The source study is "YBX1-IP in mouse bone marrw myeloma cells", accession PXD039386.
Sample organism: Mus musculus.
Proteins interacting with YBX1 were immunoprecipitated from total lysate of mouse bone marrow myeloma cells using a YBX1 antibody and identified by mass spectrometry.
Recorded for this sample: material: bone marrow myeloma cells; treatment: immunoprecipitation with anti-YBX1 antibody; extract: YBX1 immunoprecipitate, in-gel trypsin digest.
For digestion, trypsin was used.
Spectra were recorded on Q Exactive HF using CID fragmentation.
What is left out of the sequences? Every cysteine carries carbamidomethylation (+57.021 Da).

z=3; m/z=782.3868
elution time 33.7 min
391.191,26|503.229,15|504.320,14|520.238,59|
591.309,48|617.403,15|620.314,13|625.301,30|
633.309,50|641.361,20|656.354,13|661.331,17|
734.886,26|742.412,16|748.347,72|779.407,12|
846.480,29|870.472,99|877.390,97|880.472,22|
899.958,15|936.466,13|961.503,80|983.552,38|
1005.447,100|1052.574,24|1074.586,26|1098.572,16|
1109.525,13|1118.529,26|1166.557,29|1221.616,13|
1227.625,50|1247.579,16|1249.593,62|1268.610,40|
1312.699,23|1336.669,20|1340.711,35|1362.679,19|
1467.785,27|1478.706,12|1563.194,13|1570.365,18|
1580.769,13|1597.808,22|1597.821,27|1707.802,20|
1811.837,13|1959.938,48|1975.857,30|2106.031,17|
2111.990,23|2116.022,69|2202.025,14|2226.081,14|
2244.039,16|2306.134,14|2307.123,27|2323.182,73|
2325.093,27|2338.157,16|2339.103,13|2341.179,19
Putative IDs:
#1 IRELETQIS[Formyl]ELQEDLESER (90%)
PTMs: formylation on S9 | Chemical formula: C97H161N27O40 | Calculated mass: 2344.1394 Da | Mass error: -0.4 ppm | Share of listed intensity explained: 41% | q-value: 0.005 | Precursor neutral mass: 2344.139 Da | Order taken from the database: I1-E5, S17-R19
Assignments:
- 1005.447: y8
- 870.472: b7
- 877.390: y7
- 748.347: y6
- 520.238: y4
- 1227.625: b10
- 633.309: y5
- 983.552: b8
- 1340.711: b11
- 1118.529: y9
- 391.191: y3
- 734.886: b12^2
- 1597.808: b13
- 641.361: b5
- 1098.572: b9
- 742.412: b6
- 1247.579: y10
- 503.229: y8^2
- 1580.769: b13-NH3